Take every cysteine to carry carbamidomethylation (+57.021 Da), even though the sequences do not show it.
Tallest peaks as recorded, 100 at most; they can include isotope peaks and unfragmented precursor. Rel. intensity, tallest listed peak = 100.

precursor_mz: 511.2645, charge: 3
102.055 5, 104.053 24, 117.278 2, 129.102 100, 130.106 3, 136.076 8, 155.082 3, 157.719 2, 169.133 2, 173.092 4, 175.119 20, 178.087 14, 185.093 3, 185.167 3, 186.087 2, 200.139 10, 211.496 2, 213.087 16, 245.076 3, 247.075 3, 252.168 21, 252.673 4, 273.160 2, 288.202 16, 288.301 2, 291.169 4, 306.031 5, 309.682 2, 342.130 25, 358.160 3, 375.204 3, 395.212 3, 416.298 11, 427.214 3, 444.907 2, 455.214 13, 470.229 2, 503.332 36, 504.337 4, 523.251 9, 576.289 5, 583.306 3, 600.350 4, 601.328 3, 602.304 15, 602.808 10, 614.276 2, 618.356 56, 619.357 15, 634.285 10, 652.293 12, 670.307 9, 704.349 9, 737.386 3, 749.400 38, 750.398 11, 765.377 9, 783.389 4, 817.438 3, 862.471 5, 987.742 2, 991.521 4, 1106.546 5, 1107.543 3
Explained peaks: y1 = 175.119; y2 = 288.202; y3 = 416.298; y4 = 503.332; y4²⁺ = 252.168; y5 = 618.356; y5²⁺ = 309.682; y6 = 749.400; y6²⁺ = 375.204; y7 = 862.471; y8 = 991.521; y9 = 1106.546; y10²⁺ = 602.304; b6 = 670.307; b7 = 783.389; y3-NH3²⁺ = 200.139; y5-H2O = 600.350; y5-NH3 = 601.328; b5-H2O = 523.251; b6-H2O = 652.293; b7-H2O = 765.377; b11-NH3²⁺ = 614.276; a1 = 102.055; a2 = 173.092; PD-CO internal = 185.093; PD internal = 213.087; DE internal = 245.076; MD internal = 247.075; PDE internal = 342.130; DEL internal = 358.160; PDEL internal = 455.214; Imm-M = 104.053; y4 iso1 = 504.337; y10²⁺ iso1 = 602.808; y5 iso1 = 619.357; y6 iso1 = 750.398; y9 iso1 = 1107.543
Rank 1: EAKPDELMDSKLR (prob. 99%)
Mods: none
Elemental formula: C64H110N18O23S
Theoretical neutral mass: 1530.7712 Da
Bond coverage: 10 of 12
Protein match: Vesicle-associated membrane protein-associated protein A (VAPA, Q9P0L0)
Protein positions: 115-127
Species: Homo sapiens
Precursor neutral mass: 1530.772 Da

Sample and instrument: The sample originates from Homo sapiens. Sample conditions: run type: fraction series; material: kidney cortex biopsy, pooled; fraction: gel slice 18. The digestion used trypsin. Analysis was carried out on Q Exactive HF.